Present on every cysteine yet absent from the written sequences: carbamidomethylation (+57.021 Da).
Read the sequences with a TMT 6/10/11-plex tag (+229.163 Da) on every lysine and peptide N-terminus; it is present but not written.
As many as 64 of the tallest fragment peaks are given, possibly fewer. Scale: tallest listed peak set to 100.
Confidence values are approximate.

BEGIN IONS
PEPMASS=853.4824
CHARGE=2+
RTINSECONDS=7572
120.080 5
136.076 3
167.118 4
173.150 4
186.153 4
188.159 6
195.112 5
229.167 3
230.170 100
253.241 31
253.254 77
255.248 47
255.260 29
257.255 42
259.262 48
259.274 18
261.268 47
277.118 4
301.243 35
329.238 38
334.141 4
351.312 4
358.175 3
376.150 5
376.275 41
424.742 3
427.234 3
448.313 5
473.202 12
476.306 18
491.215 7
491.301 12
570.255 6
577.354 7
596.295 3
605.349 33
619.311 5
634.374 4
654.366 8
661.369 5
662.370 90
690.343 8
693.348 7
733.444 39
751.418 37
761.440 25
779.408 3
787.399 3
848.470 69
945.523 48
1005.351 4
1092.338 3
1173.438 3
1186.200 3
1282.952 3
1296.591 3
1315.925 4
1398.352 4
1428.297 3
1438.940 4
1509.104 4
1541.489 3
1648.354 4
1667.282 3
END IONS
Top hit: VFEGVPPPYDK (prob. 0.99)
Mods: only the fixed ones
Backbone bonds with an ion: 10 of 10
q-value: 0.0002
Protein: Large ribosomal subunit protein uL13 (MGAL_10B071448, A0A8B6G7J5)
Order not shown by the fragments: none
Fragment ions: 120.080: F immonium, 136.076: Y immonium, 167.118: PP-CO internal, 195.112: PP internal, 230.170: intact tag, 277.118: FE internal, 301.243: a1, 329.238: b1, 334.141: FEG internal, 358.175: PPY internal, 376.150: PYD internal, 376.275: y1, 424.742: y5²⁺, 448.313: a2, 473.202: PPYD internal, 476.306: b2, 491.301: y2, 570.255: PPPYD internal, 577.354: a3, 605.349: b3, 634.374: a4, 654.366: y3, 662.370: b4, 733.444: a5, 751.418: y4, 761.440: b5, 848.470: y5, 945.523: y6

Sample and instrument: Sample species: Mytilus galloprovincialis. Conditions of this sample: material: oocytes; multiplexed conditions: seawater control, DMSO 1.5 M, ethylene glycol 1.5 M, each cryoprotectant with flash freezing or monitored slow freezing; fraction: 5. Proteins were digested with trypsin. MS instrument: LTQ Orbitrap Elite.